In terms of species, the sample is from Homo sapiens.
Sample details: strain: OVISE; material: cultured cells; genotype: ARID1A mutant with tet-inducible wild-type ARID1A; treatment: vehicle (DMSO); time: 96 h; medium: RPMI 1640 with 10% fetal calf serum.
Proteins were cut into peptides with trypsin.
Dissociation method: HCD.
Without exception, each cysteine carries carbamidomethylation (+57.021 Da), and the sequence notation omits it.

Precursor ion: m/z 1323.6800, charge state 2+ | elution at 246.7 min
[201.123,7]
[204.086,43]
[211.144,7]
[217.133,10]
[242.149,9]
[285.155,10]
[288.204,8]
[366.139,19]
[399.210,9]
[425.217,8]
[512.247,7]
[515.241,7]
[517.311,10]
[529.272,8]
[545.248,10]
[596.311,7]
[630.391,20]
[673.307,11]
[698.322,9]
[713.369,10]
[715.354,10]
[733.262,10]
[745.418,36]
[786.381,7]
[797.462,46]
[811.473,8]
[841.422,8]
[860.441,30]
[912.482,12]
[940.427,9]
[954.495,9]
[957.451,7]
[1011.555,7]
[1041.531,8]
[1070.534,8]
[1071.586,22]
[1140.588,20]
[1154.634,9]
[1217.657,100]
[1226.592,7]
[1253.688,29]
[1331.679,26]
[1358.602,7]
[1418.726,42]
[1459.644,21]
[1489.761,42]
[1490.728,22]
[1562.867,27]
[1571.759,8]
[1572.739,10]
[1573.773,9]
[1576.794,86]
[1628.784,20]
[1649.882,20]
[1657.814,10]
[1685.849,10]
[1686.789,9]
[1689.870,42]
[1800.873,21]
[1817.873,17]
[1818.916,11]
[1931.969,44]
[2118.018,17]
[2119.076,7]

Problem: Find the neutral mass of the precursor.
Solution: Mass (neutral) 2645.345 Da, computed as (m/z − 1.00728) × 2.

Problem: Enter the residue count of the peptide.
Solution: Residues: 23.

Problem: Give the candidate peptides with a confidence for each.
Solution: VANPFWNQLSASNPFLDDITQLR
Confidence in the match: confident, 99%

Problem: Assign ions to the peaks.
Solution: 201.123 -> internal LS, 242.149 -> internal QL, 285.155 -> b3, 288.204 -> y2, 512.247 -> b5-NH3, 517.311 -> y4, 529.272 -> b5, 545.248 -> internal NPFW, 630.391 -> y5, 673.307 -> internal PFWNQ, 698.322 -> b6-NH3, 715.354 -> b6, 745.418 -> y6, 860.441 -> y7, 940.427 -> b8-NH3, 957.451 -> b8, 1070.534 -> b9, 1217.657 -> y10, 1331.679 -> y11, 1418.726 -> y12, 1489.761 -> y13, 1576.794 -> y14, 1689.870 -> y15, 1931.969 -> y17

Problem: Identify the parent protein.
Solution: Metastasis-associated in colon cancer protein 1 (MACC1, Q6ZN28), residues 63 to 85.

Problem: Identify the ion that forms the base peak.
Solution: Peak m/z 1217.657 -> y10: the last 10 residues (PFLDDITQLR), charge 1+.